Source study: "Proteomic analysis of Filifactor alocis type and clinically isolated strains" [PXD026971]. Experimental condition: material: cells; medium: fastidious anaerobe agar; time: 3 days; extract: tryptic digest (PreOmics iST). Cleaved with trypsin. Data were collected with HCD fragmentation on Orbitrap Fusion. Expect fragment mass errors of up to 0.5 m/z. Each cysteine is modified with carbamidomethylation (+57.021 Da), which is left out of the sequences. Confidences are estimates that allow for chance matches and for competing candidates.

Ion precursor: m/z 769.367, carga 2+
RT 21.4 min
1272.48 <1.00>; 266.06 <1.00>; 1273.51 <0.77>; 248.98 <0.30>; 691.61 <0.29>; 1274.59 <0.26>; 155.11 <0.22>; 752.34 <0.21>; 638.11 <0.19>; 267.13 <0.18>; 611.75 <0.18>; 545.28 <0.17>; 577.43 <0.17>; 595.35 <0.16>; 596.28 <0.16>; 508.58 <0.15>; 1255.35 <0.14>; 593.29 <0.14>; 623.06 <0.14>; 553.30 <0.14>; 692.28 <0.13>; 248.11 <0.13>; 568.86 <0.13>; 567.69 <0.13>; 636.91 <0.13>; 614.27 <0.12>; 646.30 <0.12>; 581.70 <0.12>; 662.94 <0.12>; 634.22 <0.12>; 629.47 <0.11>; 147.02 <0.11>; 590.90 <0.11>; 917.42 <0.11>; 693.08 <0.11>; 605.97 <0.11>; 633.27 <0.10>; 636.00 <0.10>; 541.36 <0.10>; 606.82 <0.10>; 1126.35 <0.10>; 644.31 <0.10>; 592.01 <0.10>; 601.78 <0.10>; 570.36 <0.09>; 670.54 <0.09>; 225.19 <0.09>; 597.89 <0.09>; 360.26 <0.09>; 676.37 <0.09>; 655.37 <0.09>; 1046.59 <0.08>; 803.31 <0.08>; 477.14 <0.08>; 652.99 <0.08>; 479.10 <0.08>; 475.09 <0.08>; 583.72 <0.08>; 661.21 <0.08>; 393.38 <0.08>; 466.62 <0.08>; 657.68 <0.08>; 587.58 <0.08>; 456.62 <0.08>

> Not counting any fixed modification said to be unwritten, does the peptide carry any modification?
Negative.

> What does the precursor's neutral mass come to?
First m/z − 1.00728, then × 2: 1536.719 Da.

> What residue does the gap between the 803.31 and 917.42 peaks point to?
Here the gap is 114.11, a match for asparagine (N) with its residue mass of 114.04.

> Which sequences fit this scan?
HQPEENQSVENVK
Probability: 99%
Not ruled out: -

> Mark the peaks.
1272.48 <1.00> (y11); 266.06 <1.00> (b2); 1273.51 <0.77> (y11 isotope); 248.98 <0.30> (b2-NH3); 691.61 <0.29> (?); 1274.59 <0.26> (?); 155.11 <0.22> (?); 752.34 <0.21> (?); 638.11 <0.19> (?); 267.13 <0.18> (?); 611.75 <0.18> (?); 545.28 <0.17> (?); 577.43 <0.17> (?); 595.35 <0.16> (?); 596.28 <0.16> (?); 508.58 <0.15> (?); 1255.35 <0.14> (?); 593.29 <0.14> (a5); 623.06 <0.14> (?); 553.30 <0.14> (?); 692.28 <0.13> (?); 248.11 <0.13> (b2-H2O); 568.86 <0.13> (?); 567.69 <0.13> (?); 636.91 <0.13> (y11^2+); 614.27 <0.12> (?); 646.30 <0.12> (?); 581.70 <0.12> (?); 662.94 <0.12> (?); 634.22 <0.12> (?); 629.47 <0.11> (?); 147.02 <0.11> (y1); 590.90 <0.11> (?); 917.42 <0.11> (y8); 693.08 <0.11> (?); 605.97 <0.11> (?); 633.27 <0.10> (?); 636.00 <0.10> (?); 541.36 <0.10> (?); 606.82 <0.10> (?); 1126.35 <0.10> (?); 644.31 <0.10> (?); 592.01 <0.10> (?); 601.78 <0.10> (?); 570.36 <0.09> (y5-H2O); 670.54 <0.09> (?); 225.19 <0.09> (?); 597.89 <0.09> (?); 360.26 <0.09> (y3); 676.37 <0.09> (?); 655.37 <0.09> (?); 1046.59 <0.08> (y9); 803.31 <0.08> (y7); 477.14 <0.08> (?); 652.99 <0.08> (?); 479.10 <0.08> (?); 475.09 <0.08> (b4-NH3); 583.72 <0.08> (?); 661.21 <0.08> (?); 393.38 <0.08> (?); 466.62 <0.08> (?); 657.68 <0.08> (?); 587.58 <0.08> (?); 456.62 <0.08> (?)

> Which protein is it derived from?
O-antigen ligase-related domain-containing protein (HMPREF0389_01548, D6GTV9), residues 3 to 15.